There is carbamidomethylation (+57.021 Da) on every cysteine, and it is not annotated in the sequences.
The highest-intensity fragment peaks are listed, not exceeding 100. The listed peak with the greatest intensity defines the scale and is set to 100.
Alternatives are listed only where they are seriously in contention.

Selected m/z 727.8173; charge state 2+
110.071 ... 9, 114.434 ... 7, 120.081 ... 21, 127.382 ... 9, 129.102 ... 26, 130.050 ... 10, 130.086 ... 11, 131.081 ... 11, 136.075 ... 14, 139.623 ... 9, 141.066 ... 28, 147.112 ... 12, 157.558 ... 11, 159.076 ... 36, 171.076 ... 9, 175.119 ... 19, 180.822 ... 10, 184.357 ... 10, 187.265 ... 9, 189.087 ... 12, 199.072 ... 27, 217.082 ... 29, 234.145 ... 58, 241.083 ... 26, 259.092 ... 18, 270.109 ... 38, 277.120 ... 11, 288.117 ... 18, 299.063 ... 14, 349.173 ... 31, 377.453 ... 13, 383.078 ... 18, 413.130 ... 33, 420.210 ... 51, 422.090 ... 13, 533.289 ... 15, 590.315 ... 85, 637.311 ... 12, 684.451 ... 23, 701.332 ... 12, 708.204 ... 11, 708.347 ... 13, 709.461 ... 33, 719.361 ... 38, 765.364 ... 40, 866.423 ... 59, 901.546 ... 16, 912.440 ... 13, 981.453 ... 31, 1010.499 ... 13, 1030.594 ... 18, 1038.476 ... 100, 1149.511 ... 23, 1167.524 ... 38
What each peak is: 147.112 y1 +K, 234.145 y2 +S, 349.173 y3 +D, 420.210 y4 +A, 533.289 y5 +L, 590.315 y6 +G, 719.361 y7 +E, 866.423 y8 +F, 981.453 y9 +D, 1038.476 y10 +G, 1167.524 y11 +E, 159.076 b2 +AS, 288.117 b3 +E, 129.102 y1-H2O, 130.086 y1-NH3, 1149.511 y11-H2O, 141.066 b2-H2O, 270.109 b3-H2O, 131.081 a2, 189.087 internal SE-CO, 199.072 internal SE-H2O, 217.082 internal SE, 241.083 internal EE-H2O, 259.092 internal EE, 277.120 internal FE, 120.081 imm(F)
Proposed peptide: ASEEGDFEGLADSK
Est. probability: 99%
Error: -0.6 ppm | Matched intensity: 67% | Protein's organism: Arabidopsis thaliana | Observed mass: 1453.620 Da | Stretches of unproven order: A1-S2

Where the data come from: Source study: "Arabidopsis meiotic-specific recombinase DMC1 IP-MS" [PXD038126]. The biological material was derived from Arabidopsis thaliana. The study searched for regulators of the meiotic recombinase DMC1 stability in Arabidopsis by anti-FLAG immunoprecipitation-mass spectrometry of DMC1-FLAG transgenic plants, with empty-vector (FLAG) plants used to remove background interactors. Candidate interactors were analysed for GO enrichment and DMC1 ubiquitination sites were mapped. Sample details: treatment: anti-FLAG immunoprecipitation. The peptides come from proteins digested with trypsin. Mass spectrometer: Orbitrap Fusion Lumos. Fragmentation method: HCD.